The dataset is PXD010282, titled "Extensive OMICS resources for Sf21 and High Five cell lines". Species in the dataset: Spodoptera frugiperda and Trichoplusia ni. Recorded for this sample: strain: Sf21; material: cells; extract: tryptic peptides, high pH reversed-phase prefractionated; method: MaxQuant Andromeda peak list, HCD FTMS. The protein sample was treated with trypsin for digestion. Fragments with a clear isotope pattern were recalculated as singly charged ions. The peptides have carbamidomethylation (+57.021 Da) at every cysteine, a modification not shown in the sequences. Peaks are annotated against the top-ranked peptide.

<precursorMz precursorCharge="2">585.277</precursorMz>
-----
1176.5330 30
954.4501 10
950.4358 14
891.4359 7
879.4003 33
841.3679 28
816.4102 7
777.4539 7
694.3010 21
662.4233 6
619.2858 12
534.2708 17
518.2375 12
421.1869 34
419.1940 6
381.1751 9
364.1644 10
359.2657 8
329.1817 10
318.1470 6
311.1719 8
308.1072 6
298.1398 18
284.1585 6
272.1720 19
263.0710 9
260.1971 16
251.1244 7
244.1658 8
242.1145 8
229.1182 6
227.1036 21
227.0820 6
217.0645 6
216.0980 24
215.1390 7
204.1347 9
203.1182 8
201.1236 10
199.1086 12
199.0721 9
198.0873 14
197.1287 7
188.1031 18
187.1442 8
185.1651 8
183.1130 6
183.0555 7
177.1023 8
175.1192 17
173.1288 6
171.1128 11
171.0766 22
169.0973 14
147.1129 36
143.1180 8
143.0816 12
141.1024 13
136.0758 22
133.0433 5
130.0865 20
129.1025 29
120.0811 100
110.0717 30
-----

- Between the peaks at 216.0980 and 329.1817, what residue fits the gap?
  Peak-to-peak difference 113.0837; matches leucine or isoleucine (L/I), residue mass 113.0841.

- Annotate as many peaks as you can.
  147.1129 is y1 +K, 204.1347 is y2 +G, 364.1644 is y3 +C, 421.1869 is y4 +G, 534.2708 is y5 +I, 694.3010 is y6 +C, 841.3679 is y7 +F, 954.4501 is y8 +L, 216.0980 is b2 +NT, 329.1817 is b3 +L, 129.1025 is y1-H2O, 130.0865 is y1-NH3, 198.0873 is b2-H2O, 199.0721 is b2-NH3, 311.1719 is b3-H2O, 188.1031 is a2, 120.0811 is immonium F, 133.0433 is immonium C(cam)

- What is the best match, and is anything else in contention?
  NTLFCIGCGK, probability 99%